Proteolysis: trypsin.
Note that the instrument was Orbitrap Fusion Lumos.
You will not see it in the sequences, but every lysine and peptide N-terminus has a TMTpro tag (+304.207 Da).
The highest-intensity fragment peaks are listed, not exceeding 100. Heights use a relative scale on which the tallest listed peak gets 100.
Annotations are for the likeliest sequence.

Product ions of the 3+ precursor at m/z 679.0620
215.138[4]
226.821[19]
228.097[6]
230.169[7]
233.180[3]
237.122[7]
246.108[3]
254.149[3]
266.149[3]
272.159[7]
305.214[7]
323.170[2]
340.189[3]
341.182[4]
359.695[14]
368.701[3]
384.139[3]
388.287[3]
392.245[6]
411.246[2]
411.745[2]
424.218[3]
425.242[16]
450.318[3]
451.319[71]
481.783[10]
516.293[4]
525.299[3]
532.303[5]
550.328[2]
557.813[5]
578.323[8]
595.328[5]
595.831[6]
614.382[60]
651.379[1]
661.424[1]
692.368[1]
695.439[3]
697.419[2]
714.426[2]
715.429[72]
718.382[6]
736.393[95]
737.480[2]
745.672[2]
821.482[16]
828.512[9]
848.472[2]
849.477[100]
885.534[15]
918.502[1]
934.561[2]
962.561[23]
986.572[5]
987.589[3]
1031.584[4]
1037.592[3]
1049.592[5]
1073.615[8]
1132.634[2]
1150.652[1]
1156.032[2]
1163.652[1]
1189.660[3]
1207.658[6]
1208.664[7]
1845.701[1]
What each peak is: 451.319 -> y1 +K; 614.382 -> y2 +Y; 715.429 -> y3 +T; 828.512 -> y4 +I; 885.534 -> y5 +G; 1073.615 -> y7 +ST; 392.245 -> b1 +S; 578.323 -> b2 +W; 736.393 -> b4 +TG; 849.477 -> b5 +L; 962.561 -> b6 +I; 1049.592 -> b7 +S; 1207.658 -> b9 +TG; 697.419 -> y3-H2O; 718.382 -> b4-H2O; 1031.584 -> b7-H2O; 1132.634 -> b8-H2O; 1189.660 -> b9-H2O; 550.328 -> a2; 651.379 -> a3; 821.482 -> a5; 934.561 -> a6; 215.138 -> internal-IT; 228.097 -> internal-STG-H2O; 246.108 -> internal-STG; 254.149 -> internal-TGL-H2O; 272.159 -> internal-TGL; 305.214 -> whole tag; 1208.664 -> b9 isotope
Assignment: SWTGLISTGITYK [almost certain, 99%]
Elemental formula: C82[13C]14H153N17[15N]4O26
Calculated monoisotopic mass: 2034.1647 Da
Error: -0.2 ppm
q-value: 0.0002
Residues whose order the peaks leave open: T3-G4